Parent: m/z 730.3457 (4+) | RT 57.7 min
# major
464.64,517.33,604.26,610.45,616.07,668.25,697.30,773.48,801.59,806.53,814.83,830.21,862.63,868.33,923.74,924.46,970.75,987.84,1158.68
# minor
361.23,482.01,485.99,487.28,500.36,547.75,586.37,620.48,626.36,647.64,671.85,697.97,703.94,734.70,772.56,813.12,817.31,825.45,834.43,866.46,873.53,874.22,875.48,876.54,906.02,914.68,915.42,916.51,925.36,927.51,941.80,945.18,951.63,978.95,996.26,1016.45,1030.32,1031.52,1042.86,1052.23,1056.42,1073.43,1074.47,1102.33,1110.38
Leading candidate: NWETEITAQPDGGKTENC(cam)AVLSGAANGK (probable)
Molecular formula: C121H192N36O46S
Calculated mass: 2917.3512 Da
Precursor mass error: +0.8 ppm
Matched intensity: 31%
Bonds covered: 8 of 27
Neutral mass: 2917.354 Da
Fragment annotation:
517.33	y6
604.26	y7
616.07	y19^3
773.48	b6
814.83	b15^2
817.31	y17^2
923.74	y19^2
927.51	b8-H2O or b17-H2O^2
1016.45	b18^2
1052.23	b19^2
1056.42	b9-NH3
1073.43	b9 or y22^2

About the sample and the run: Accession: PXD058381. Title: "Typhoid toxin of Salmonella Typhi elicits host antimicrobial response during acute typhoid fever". The origin of the sample is Homo sapiens. Plasma proteomics of human participants challenged with wild-type toxigenic or toxin-negative Salmonella Typhi, compared with uninfected baseline samples. The study asks which host proteins are released in response to typhoid toxin during bacteraemia. Conditions of this sample: material: blood plasma, immunodepleted of 14 abundant proteins. Digestion was done with trypsin. Spectra from LTQ Orbitrap Elite, fragmentation method CID. Fragment m/z values are accurate only to about 0.5.